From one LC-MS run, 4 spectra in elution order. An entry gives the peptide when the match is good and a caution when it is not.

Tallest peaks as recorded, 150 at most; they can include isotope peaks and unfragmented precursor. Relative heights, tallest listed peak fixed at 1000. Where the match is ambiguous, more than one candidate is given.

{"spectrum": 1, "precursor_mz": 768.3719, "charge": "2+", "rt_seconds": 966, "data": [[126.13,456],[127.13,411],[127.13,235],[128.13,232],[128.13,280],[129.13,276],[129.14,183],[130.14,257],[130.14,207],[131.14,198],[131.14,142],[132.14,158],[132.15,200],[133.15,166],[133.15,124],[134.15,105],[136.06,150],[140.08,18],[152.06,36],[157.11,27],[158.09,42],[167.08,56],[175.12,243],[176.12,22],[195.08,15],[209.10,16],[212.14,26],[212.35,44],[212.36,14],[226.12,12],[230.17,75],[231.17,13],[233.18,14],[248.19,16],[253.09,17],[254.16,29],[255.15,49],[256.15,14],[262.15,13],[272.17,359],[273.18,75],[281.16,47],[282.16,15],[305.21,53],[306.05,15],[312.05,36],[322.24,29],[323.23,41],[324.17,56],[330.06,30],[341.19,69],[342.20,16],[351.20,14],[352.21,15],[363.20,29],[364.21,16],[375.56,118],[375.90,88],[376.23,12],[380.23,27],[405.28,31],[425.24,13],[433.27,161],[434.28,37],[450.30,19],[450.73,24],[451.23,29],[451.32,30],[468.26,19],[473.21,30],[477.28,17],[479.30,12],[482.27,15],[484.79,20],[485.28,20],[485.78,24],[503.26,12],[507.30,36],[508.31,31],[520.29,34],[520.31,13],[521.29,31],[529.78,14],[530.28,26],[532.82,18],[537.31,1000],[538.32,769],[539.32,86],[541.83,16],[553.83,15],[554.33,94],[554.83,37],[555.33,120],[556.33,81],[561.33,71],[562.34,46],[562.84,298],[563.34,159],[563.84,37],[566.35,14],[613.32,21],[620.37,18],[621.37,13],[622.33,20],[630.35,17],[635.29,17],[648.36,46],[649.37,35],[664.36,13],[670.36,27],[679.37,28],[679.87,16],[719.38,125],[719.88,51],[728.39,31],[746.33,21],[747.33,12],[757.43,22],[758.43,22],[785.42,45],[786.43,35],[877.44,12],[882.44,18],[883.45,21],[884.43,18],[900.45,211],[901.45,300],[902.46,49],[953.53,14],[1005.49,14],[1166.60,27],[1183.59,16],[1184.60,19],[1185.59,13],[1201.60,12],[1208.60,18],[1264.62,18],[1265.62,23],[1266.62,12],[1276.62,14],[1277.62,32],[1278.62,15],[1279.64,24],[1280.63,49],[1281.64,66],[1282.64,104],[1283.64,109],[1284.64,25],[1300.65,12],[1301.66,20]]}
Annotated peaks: 126.13 reporter ion; 127.13 reporter ion; 127.13 reporter ion; 128.13 reporter ion; 128.13 reporter ion; 129.13 reporter ion; 129.14 reporter ion; 130.14 reporter ion; 130.14 reporter ion; 131.14 reporter ion; 131.14 reporter ion; 132.14 reporter ion; 132.15 reporter ion; 133.15 reporter ion; 133.15 reporter ion; 134.15 reporter ion; 157.11 y1-H2O; 158.09 y1-NH3; 175.12 y1; 176.12 y1 13C; 253.09 internal HD; 254.16 y2-H2O; 255.15 y2-NH3; 256.15 y2-NH3 13C; 272.17 y2; 273.18 y2 13C; 305.21 whole tag; 341.19 y3-H3PO4; 342.20 y3-H3PO4 13C; 405.28 a1; 433.27 b1; 434.28 b1 13C; 450.73 b5++; 451.23 b5++ 13C; 537.31 y5-H3PO4; 538.32 y5-H3PO4 13C; 539.32 y5-H3PO4 13C2; 561.33 b2; 562.34 b2 13C; 620.37 a3; 621.37 a3 13C; 630.35 b3-H2O; 635.29 y5; 648.36 b3; 649.37 b3 13C; 757.43 a4; 758.43 a4 13C; 785.42 b4; 786.43 b4 13C; 882.44 b5-H2O; 883.45 b5-H2O 13C; 900.45 b5; 901.45 b5 13C; 902.46 b5 13C2
Assignment: (tmtpro)-QQSHDPVS(ph)PR isolated at M+1 (prob. 99%)
Share of listed intensity explained: 69%; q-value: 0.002; Taxon: Mus musculus

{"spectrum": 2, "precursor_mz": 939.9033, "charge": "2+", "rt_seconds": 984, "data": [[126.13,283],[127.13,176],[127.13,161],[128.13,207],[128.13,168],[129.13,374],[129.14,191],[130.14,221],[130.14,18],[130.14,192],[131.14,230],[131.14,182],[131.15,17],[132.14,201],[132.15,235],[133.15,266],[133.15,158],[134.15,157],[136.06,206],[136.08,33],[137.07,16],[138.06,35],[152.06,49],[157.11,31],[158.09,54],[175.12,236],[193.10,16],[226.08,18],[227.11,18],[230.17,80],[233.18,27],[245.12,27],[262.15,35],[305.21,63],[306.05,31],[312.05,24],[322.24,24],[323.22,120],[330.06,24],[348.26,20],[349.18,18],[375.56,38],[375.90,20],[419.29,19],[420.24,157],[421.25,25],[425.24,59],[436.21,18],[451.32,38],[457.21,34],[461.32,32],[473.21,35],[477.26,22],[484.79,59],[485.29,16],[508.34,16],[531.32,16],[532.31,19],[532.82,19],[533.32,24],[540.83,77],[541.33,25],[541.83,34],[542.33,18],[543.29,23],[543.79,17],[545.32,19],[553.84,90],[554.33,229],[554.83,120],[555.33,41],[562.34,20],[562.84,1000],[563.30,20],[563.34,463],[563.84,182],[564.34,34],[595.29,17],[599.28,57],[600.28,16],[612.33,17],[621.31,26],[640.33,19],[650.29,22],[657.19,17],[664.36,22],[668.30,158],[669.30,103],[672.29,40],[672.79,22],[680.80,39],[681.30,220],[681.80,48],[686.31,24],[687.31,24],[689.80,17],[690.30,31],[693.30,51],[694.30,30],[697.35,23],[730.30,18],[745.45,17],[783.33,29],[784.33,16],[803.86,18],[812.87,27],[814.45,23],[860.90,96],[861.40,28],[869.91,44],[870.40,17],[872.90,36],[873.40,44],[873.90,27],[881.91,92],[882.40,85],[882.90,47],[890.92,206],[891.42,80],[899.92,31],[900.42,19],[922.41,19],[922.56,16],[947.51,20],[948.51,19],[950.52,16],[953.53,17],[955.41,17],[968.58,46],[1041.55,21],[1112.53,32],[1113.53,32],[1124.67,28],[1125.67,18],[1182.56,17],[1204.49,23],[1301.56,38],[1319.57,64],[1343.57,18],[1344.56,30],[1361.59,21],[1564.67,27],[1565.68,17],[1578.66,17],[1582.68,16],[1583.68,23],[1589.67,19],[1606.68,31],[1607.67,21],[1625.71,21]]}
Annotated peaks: 126.13 reporter ion; 127.13 reporter ion; 127.13 reporter ion; 128.13 reporter ion; 128.13 reporter ion; 129.13 reporter ion; 129.14 reporter ion; 130.14 reporter ion; 130.14 reporter ion; 130.14 reporter ion; 131.14 reporter ion; 131.14 reporter ion; 131.15 reporter ion; 132.14 reporter ion; 132.15 reporter ion; 133.15 reporter ion; 133.15 reporter ion; 134.15 reporter ion; 136.08 imm Y; 157.11 y1-H2O; 158.09 y1-NH3; 175.12 y1; 245.12 y2-NH3; 262.15 y2; 305.21 whole tag; 349.18 y3; 420.24 b1; 421.25 b1 13C; 436.21 y4; 477.26 b2; 599.28 y5; 600.28 y5 13C; 612.33 a3; 640.33 b3; 668.30 y6-H3PO4; 669.30 y6-H3PO4 13C; 680.80 y13-H3PO4++; 681.30 y13-H3PO4++ 13C; 681.80 y13-H3PO4++ 13C2; 697.35 b4; 783.33 y7-H3PO4; 784.33 y7-H3PO4 13C; 1112.53 b8; 1113.53 b8 13C
Assignment: (tmtpro)-DGYGGSRDS(ph)YSSSR isolated at M+1 (prob. 98%)
Share of listed intensity explained: 47%

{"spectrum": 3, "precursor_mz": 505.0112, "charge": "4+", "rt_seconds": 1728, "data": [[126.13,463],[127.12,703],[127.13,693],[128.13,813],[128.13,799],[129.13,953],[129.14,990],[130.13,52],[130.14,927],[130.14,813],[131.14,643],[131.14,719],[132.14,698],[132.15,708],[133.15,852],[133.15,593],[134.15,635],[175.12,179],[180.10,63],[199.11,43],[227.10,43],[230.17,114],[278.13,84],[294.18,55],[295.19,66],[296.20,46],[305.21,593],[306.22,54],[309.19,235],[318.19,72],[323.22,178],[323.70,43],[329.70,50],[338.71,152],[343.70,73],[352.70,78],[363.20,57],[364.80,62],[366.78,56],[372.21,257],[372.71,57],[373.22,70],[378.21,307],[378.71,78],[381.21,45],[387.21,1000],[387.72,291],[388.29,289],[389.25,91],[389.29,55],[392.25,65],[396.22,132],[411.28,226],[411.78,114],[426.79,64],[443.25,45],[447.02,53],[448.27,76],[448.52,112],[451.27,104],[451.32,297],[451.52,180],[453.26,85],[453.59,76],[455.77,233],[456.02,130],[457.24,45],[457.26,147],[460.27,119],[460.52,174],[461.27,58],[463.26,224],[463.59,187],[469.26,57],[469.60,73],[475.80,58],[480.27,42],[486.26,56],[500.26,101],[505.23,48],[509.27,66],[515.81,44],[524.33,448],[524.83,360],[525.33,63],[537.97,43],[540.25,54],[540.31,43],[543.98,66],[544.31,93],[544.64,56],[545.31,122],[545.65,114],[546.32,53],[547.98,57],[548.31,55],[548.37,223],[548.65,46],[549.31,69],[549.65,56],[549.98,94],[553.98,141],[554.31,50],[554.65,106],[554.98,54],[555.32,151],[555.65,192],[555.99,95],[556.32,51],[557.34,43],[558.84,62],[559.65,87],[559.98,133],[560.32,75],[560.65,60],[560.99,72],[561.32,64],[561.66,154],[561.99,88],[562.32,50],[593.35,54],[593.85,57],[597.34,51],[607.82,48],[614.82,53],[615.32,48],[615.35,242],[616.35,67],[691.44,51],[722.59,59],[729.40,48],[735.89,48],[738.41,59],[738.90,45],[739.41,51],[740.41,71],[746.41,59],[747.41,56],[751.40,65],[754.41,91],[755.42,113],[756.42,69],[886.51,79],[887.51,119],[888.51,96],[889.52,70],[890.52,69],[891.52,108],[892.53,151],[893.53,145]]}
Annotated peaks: 126.13 reporter ion; 127.12 reporter ion; 127.13 reporter ion; 128.13 reporter ion; 128.13 reporter ion; 129.13 reporter ion; 129.14 reporter ion; 130.13 reporter ion; 130.14 reporter ion; 130.14 reporter ion; 131.14 reporter ion; 131.14 reporter ion; 132.14 reporter ion; 132.15 reporter ion; 133.15 reporter ion; 133.15 reporter ion; 134.15 reporter ion; 305.21 whole tag; 306.22 whole tag 13C; 309.19 b3-H3PO4++; 352.70 b4-H3PO4++; 392.25 b1; 411.28 y4++; 411.78 y4++ 13C; 451.32 y1; 461.27 b2-H3PO4; 475.80 y5++; 480.27 p-H3PO4++++; 515.81 y6-NH3++; 524.33 y6++; 524.83 y6++ 13C; 525.33 y6++ 13C2; 558.84 y7-H3PO4++; 691.44 y3-NH3; 729.40 y9++
Assignment: (tmtpro)-SS(ph)RSS(ph)PELTRK(tmtpro) isolated at M+1 (prob. 70%); else (tmtpro)-SSRS(ph)S(ph)PELTRK(tmtpro) isolated at M+1 (prob. 20%)
Positional isomers that this scan does not fully resolve.
Taxon: Mus musculus

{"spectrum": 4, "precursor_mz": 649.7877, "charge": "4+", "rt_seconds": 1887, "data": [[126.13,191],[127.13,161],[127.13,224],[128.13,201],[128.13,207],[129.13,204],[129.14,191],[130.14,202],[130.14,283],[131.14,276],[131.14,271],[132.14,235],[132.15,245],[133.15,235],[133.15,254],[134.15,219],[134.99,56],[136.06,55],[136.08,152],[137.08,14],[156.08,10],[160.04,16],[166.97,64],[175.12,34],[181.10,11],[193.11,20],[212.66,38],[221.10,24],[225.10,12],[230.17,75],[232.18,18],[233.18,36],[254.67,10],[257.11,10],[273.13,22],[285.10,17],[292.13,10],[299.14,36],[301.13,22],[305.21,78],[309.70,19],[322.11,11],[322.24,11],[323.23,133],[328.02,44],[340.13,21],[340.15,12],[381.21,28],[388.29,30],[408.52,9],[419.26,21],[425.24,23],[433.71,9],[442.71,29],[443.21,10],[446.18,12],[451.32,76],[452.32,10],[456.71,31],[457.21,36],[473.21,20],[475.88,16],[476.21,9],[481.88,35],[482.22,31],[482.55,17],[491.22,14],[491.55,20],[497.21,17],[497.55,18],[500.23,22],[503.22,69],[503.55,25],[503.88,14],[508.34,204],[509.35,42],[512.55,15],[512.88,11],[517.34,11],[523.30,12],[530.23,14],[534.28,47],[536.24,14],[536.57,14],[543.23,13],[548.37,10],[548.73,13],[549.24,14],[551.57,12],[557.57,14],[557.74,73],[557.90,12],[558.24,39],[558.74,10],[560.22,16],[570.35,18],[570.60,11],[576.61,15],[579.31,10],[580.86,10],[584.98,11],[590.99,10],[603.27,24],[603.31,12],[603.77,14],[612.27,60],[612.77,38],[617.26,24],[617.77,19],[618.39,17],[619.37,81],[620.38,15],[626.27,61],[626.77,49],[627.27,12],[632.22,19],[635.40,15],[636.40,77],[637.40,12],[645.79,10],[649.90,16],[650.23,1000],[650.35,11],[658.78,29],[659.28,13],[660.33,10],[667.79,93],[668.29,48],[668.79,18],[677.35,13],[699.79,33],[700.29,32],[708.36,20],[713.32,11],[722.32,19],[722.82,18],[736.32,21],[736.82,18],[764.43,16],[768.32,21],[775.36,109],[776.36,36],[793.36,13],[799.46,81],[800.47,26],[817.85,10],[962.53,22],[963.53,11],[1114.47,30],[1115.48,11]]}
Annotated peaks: 126.13 reporter ion; 127.13 reporter ion; 127.13 reporter ion; 128.13 reporter ion; 128.13 reporter ion; 129.13 reporter ion; 129.14 reporter ion; 130.14 reporter ion; 130.14 reporter ion; 131.14 reporter ion; 131.14 reporter ion; 132.14 reporter ion; 132.15 reporter ion; 133.15 reporter ion; 133.15 reporter ion; 134.15 reporter ion; 136.08 imm Y; 137.08 imm Y 13C; 254.67 y2++; 305.21 whole tag; 322.11 internal DHS-H2O; 340.13 internal DHS; 419.26 b1; 451.32 y1; 452.32 y1 13C; 456.71 b6-H3PO4++; 457.21 b6-H3PO4++ 13C; 500.23 b7-H3PO4++; 508.34 y2; 509.35 y2 13C; 534.28 b2; 557.74 b8-H3PO4++; 558.24 b8-H3PO4++ 13C; 558.74 b8-H3PO4++ 13C2; 603.31 b3-H3PO4; 618.39 y3-H2O; 619.37 y3-NH3; 620.38 y3-NH3 13C; 626.27 b9-H3PO4++; 626.77 b9-H3PO4++ 13C; 627.27 b9-H3PO4++ 13C2; 636.40 y3; 637.40 y3 13C; 660.33 b4-H3PO4; 699.79 b10-H3PO4++; 700.29 b10-H3PO4++ 13C; 768.32 b11-H3PO4++; 775.36 b5-H3PO4; 776.36 b5-H3PO4 13C; 799.46 y4; 800.47 y4 13C; 962.53 y5; 963.53 y5 13C; 1114.47 b8-H3PO4; 1115.48 b8-H3PO4 13C
Assignment: (tmtpro)-NDS(ph)GDHSDHM(ox)HYYQGK(tmtpro) isolated at M+1 (prob. 98%)
Share of listed intensity explained: 63%; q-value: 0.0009; Taxon: Mus musculus

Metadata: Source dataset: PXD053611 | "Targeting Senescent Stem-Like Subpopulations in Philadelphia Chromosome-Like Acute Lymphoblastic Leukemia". This one is from Mus musculus. Cells were lysed, digested, desalted and labelled with TMT16, then pooled. The pool was separated by high-pH HPLC into 40 fractions concatenated to 20. Phosphopeptides were enriched with TiO2 and analysed on a Q Exactive HF. Sample conditions: run type: fraction series; material: leukemia cells from xenograft; health: CRLF2-rearranged Ph-like B-cell acute lymphoblastic leukemia; treatment: ruxolitinib in vivo; extract: TiO2 phosphopeptide enrichment; mixed channels: ruxolitinib 0, 3, 7, 28, 56 days in two xenograft models; fraction: 18. Proteins were digested with trypsin. How were the spectra acquired? On Q Exactive HF, using HCD.